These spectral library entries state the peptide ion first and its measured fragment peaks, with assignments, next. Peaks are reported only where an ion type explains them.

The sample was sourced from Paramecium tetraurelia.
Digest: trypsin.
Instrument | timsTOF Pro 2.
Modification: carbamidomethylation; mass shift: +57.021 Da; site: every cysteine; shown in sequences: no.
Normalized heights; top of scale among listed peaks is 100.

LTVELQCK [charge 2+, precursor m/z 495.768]
877.448: 18 [y7]
776.395: 36 [y6]
677.321: 29 [y5]
548.284: 19 [y4]
435.199: 10 [y3]
418.176: 8 [y3-NH3]
417.191: 7 [y3-H2O]
307.143: 21 [y2]
229.117: 6 [internal VE]
215.138: 19 [b2]
201.122: 8 [internal TV]
197.127: 14 [b2-H2O]
187.143: 24 [a2]
173.128: 14 [internal TV-CO]
147.112: 8 [y1]
129.102: 20 [y1-H2O]
101.071: 4 [Imm-Q]
86.097: 100 [Imm-L/I]
84.081: 16 [Imm-K-NH3]
84.045: 5 [Imm-E-H2O]
72.081: 47 [Imm-V]
Probability correct: 0.99

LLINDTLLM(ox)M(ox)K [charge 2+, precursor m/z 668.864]
1110.542: 32 [y9]
1046.551: 38 [y9-CH4SO]
997.472: 68 [y8]
980.452: 7 [y8-NH3]
933.468: 49 [y8-CH4SO]
883.425: 23 [y7]
768.399: 21 [y6]
704.398: 8 [y6-CH4SO]
554.265: 28 [y4]
490.269: 8 [y4-CH4SO]
444.208: 5 [internal INDT]
441.182: 22 [y3]
377.183: 10 [y3-CH4SO]
343.160: 7 [internal IND]
294.145: 7 [y2]
230.077: 5 [internal ND]
228.134: 5 [internal IN]
227.175: 100 [b2]
199.180: 92 [a2]
147.112: 5 [y1]
Probability correct: 0.99

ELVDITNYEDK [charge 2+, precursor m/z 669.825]
1096.514: 26 [y9]
997.435: 100 [y8]
882.426: 21 [y7]
769.330: 74 [y6]
554.241: 13 [y4]
439.216: 21 [b4-H2O]
262.139: 14 [y2]
243.133: 44 [b2]
225.122: 9 [b2-H2O]
215.139: 88 [a2]
215.104: 10 [internal VD]
147.113: 11 [y1]
136.075: 39 [Imm-Y]
129.102: 32 [y1-H2O]
102.055: 13 [a1]
Probability correct: 0.99

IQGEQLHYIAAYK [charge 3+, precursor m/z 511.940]
978.529: 16 [y8]
865.457: 78 [y7]
728.391: 66 [y6]
702.347: 14 [y12-NH3^2+]
646.832: 39 [y11^2+]
565.338: 19 [y5]
452.249: 33 [y4]
381.211: 13 [y3]
379.208: 17 [internal QLH]
315.128: 33 [internal QGE]
310.176: 47 [y2]
242.149: 18 [b2]
225.122: 12 [b2-NH3]
147.112: 73 [y1]
136.076: 100 [Imm-Y]
130.086: 40 [y1-NH3]
129.102: 58 [y1-H2O]
110.071: 16 [Imm-H]
Probability correct: 0.99

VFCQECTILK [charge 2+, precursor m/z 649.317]
1198.558: 9 [y9]
1051.487: 86 [y8]
1034.462: 10 [y8-NH3]
891.458: 62 [y7]
874.429: 31 [y7-NH3]
763.400: 62 [y6]
634.355: 36 [y5]
526.246: 6 [y8^2+]
474.327: 8 [y4]
418.134: 7 [internal CQE]
308.105: 18 [internal FC]
289.097: 7 [internal CQ]
260.196: 27 [y2]
247.143: 27 [b2]
219.148: 91 [a2]
147.112: 51 [y1]
133.043: 41 [Imm-C(cam)]
130.085: 18 [y1-NH3]
129.102: 21 [y1-H2O]
120.081: 100 [Imm-F]
Probability correct: 0.99